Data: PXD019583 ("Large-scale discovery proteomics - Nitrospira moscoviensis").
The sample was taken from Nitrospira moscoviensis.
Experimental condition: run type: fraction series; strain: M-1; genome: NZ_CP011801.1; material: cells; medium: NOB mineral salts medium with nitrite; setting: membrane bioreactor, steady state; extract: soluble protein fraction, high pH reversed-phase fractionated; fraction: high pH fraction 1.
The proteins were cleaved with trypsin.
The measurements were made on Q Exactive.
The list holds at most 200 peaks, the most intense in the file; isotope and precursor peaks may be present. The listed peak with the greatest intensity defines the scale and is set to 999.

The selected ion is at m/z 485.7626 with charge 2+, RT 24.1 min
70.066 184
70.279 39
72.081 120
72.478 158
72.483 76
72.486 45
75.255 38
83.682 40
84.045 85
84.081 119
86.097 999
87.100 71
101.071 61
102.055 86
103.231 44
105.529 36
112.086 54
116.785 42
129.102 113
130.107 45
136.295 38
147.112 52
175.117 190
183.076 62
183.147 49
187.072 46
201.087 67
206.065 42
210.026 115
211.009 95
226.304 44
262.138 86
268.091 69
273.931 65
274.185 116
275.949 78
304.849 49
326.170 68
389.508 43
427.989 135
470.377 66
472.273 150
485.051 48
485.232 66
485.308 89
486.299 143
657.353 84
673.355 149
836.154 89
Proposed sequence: EALGQPLDK 98%
Modifications: none | Formula: C42H71N11O15 | Theoretical neutral mass: 969.5131 Da | Mass error: -2.5 ppm | Matched intensity: 47% | Bonds covered: 5 of 8 | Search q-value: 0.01 | Precursor neutral mass: 969.511 Da | Residues the ladder does not order: E1-A2, G4-Q5, P6-L7
Explained peaks: immonium P at 70.07, immonium E-H2O at 84.05, immonium K-NH3 at 84.08, immonium L/I at 86.10, immonium L/I 13C at 87.10, immonium Q at 101.07, a1 at 102.06, y1-H2O at 129.10, y1 at 147.11, b2-H2O at 183.08, b2 at 201.09, y2 at 262.14, internal PLD at 326.17, y4 at 472.27, y6 at 657.35